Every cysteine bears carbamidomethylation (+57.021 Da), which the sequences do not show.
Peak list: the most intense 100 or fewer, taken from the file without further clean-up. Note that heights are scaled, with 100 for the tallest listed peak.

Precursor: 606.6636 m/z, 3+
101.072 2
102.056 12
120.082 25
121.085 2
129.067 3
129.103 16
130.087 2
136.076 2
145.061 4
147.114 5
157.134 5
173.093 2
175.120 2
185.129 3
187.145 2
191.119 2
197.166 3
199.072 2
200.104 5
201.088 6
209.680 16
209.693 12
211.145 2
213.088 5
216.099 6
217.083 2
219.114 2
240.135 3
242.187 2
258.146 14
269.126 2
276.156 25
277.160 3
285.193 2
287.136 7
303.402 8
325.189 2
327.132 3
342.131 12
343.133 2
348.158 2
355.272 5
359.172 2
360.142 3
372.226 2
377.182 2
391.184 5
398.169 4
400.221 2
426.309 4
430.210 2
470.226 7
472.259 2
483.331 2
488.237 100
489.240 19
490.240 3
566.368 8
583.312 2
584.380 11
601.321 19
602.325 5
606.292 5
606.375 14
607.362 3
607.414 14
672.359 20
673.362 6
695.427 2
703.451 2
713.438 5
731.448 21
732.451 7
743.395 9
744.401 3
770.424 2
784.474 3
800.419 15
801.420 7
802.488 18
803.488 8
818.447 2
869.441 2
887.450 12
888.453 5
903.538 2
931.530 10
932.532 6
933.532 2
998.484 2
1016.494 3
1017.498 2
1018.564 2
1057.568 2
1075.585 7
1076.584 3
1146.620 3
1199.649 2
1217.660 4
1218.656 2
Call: KLIAGTFAESGAAIPDEK (prob. 99%)
Calculated monoisotopic mass: 1816.9571 Da
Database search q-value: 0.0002
Protein: Rhythmically expressed gene 2 protein (Reg-2, Q94915)
Position in protein: 79-96
Precursor neutral mass: 1816.969 Da
Ions assigned:
101.072  int AG-CO
102.056  imm. E
120.082  imm. F
121.085  imm. F 13C
129.067  int AG
129.103  y1-H2O
130.087  y1-NH3
145.061  int SG
147.114  y1
157.134  int IA-CO
173.093  int AE-CO
185.129  int IA
191.119  int FA-CO
199.072  int ES-H2O
200.104  int GAA
201.088  int AE
211.145  int IP
213.088  int PD
216.099  int SGA
217.083  int ES
219.114  int FA
242.187  b2
258.146  y2-H2O
276.156  y2
277.160  y2 13C
287.136  int SGAA
342.131  int PDE
343.133  int PDE 13C
348.158  int FAE
355.272  b3
377.182  int AGTF
391.184  y3
426.309  b4
470.226  y4-H2O
483.331  b5
488.237  y4
489.240  y4 13C
490.240  y4 13C2
566.368  b6-H2O
583.312  y5-H2O
584.380  b6
601.321  y5
602.325  y5 13C
672.359  y6
673.362  y6 13C
703.451  a7
713.438  b7-H2O
731.448  b7
732.451  b7 13C
743.395  y7
744.401  y7 13C
784.474  b8-H2O
800.419  y8
801.420  y8 13C
802.488  b8
803.488  b8 13C
869.441  y9-H2O
887.450  y9
888.453  y9 13C
903.538  a9
931.530  b9
932.532  b9 13C
933.532  b9 13C2
998.484  y10-H2O
1016.494  y10
1017.498  y10 13C
1018.564  b10
1057.568  b11-H2O
1075.585  b11
1076.584  b11 13C
1146.620  b12
1199.649  b13-H2O
1217.660  b13
1218.656  b13 13C

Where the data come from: Organism of origin: Drosophila melanogaster. The peptides result from digestion with trypsin. Fragmentation: HCD.